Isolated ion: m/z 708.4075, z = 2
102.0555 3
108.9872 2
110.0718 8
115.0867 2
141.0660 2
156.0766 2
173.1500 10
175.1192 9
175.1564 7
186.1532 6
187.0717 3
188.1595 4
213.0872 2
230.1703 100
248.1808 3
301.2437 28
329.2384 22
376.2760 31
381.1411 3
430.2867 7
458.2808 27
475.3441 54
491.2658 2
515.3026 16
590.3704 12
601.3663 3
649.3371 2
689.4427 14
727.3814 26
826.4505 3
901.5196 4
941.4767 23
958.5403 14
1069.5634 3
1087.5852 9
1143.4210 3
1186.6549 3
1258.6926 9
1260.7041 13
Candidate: (tmt)-VEGPDVDVK(tmt)
Match confidence: secure
Modified residues: a TMT 6/10/11-plex tag on the N-terminus and a TMT 6/10/11-plex tag on K9
Calculated mass: 1414.8073 Da
Precursor mass error: -4.9 ppm
Bond coverage: 7 of 8
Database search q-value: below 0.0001
From protein: AHNAK nucleoprotein (ahnak, F1QZ50)
Species: Danio rerio
Residues the ladder does not order: P4-D5
Ion assignments: 102.0555 = imm E, 187.0717 = EG internal, 213.0872 = PD internal, 230.1703 = intact tag, 301.2437 = a1, 329.2384 = b1, 376.2760 = y1, 430.2867 = a2, 458.2808 = b2, 475.3441 = y2, 515.3026 = b3, 590.3704 = y3, 689.4427 = y4, 727.3814 = b5, 826.4505 = b6, 901.5196 = y6, 941.4767 = b7, 958.5403 = y7, 1069.5634 = y8-H2O, 1087.5852 = y8

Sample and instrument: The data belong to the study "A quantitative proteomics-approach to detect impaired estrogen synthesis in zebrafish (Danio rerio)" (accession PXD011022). The sample was prepared from Danio rerio. Sample details: material: testis; time: 21 days exposure. For digestion, trypsin was used. MS/MS acquired on Q Exactive.